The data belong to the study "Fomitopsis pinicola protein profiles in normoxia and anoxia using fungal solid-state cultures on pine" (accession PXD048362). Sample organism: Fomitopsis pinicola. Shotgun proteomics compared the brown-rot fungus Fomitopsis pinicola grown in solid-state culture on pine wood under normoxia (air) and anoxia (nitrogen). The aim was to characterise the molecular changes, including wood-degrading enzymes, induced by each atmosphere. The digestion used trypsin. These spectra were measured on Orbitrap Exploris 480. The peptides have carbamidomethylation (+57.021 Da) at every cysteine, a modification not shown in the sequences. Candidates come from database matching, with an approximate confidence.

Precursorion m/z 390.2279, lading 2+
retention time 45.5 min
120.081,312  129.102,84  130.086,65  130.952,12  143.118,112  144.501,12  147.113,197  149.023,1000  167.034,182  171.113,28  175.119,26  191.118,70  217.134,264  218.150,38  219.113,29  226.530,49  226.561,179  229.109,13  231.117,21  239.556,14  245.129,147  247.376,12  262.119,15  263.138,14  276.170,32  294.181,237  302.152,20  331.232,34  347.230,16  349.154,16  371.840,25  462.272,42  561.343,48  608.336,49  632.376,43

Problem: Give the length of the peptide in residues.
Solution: The peptide is 7 residues long.

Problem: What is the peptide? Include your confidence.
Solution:
#1 FAVMLAK | confident

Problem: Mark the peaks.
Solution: 120.081 -> imm F | 129.102 -> y1-18 | 130.086 -> y1-17 | 147.113 -> y1 | 191.118 -> a2 | 218.150 -> y2 | 219.113 -> b2 | 302.152 -> int(AVM) | 331.232 -> y3 | 462.272 -> y4 | 561.343 -> y5 | 632.376 -> y6

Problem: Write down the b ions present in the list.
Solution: b2.